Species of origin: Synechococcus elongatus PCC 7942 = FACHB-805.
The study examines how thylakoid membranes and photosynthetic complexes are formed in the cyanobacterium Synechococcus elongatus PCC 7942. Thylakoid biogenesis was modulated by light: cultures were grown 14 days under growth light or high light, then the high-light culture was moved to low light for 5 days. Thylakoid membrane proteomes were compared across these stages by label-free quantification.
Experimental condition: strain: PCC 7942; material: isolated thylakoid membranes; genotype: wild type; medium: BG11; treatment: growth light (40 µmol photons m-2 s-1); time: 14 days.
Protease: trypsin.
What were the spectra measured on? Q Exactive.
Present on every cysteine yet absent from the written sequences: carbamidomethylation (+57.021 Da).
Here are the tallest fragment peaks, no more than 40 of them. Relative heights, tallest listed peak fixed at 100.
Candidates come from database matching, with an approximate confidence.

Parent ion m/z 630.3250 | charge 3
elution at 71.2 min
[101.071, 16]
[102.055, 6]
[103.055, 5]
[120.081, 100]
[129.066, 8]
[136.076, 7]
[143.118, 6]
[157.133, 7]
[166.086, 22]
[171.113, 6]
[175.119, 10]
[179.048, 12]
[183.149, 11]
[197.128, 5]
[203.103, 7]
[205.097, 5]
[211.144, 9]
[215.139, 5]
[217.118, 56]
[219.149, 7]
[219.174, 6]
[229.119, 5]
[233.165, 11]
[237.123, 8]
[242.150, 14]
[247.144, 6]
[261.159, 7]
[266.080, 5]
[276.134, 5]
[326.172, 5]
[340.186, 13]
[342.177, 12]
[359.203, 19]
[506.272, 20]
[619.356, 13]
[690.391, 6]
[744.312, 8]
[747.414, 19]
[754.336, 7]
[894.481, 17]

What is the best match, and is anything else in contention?
1) GAGNDPLEIQFGAIFPSR, confident

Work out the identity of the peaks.
m/z 101.07: a2
m/z 102.06: E immonium
m/z 120.08: F immonium
m/z 129.07: b2
m/z 175.12: y1
m/z 183.15: internal-PL-28
m/z 205.10: internal-FG
m/z 211.14: internal-PL
m/z 233.17: internal-IF-28
m/z 242.15: internal-IQ
m/z 261.16: internal-IF
m/z 276.13: internal-QF
m/z 326.17: internal-DPL
m/z 340.19: internal-PLE
m/z 342.18: y3-17
m/z 359.20: y3
m/z 506.27: y4
m/z 619.36: y5
m/z 690.39: y6
m/z 747.41: y7
m/z 754.34: b8
m/z 894.48: y8

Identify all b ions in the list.
b2 and b8.

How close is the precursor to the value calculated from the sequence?
Error in ppm: +2.8 (calculated m/z 630.3232).